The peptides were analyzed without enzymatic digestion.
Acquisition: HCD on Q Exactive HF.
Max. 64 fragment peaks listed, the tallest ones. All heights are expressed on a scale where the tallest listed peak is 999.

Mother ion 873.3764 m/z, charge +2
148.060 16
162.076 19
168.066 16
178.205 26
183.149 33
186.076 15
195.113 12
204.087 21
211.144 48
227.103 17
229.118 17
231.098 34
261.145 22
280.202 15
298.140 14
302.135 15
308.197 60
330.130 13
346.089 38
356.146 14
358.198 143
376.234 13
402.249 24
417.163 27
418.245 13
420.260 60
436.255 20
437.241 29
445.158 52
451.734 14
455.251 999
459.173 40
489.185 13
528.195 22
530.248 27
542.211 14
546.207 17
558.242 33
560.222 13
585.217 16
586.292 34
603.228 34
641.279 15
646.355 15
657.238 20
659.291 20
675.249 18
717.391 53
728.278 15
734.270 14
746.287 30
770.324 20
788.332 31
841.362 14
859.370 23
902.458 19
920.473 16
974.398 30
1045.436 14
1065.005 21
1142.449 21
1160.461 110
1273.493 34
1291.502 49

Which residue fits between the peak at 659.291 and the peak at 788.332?
The gap comes to 129.041. The residue that fits is glutamate (E), residue mass 129.043.

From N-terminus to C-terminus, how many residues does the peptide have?
16 residues long.

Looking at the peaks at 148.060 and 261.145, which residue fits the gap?
The distance between the peaks is 113.085, which fits the residue mass of leucine or isoleucine (L/I), 113.084.

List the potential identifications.
#1 IDDDVTEADADMPPLE	99%

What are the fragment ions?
{"148.06": "y1", "261.15": "y2", "358.20": "y3", "455.25": "y4", "586.29": "y5", "229.12": "b2", "459.17": "b4", "558.24": "b5", "659.29": "b6", "788.33": "b7", "859.37": "b8", "974.40": "b9", "1045.44": "b10", "1160.46": "b11", "1291.50": "b12", "437.24": "y4-H2O", "641.28": "b6-H2O", "770.32": "b7-H2O", "841.36": "b8-H2O", "1142.45": "b11-H2O", "1273.49": "b12-H2O", "530.25": "a5", "183.15": "PL-CO internal", "195.11": "PP internal", "211.14": "PL internal", "231.10": "TE internal", "302.14": "TEA internal", "308.20": "PPL internal", "330.13": "DDV internal", "346.09": "DDD internal", "417.16": "TEAD internal", "445.16": "DDDV internal"}

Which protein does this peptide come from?
Histidine kinase/HSP90-like ATPase domain-containing protein (LOC112286538, A9TFM2), residues 678 to 693 (not unique: other genes encoding it, 1).

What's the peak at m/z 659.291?
That's b6 at m/z 659.291, in other words the first 6 residues (IDDDVT), charge 1+.

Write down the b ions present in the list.
b2, b4, b5, b6, b7, b8, b9, b10, b11 and b12.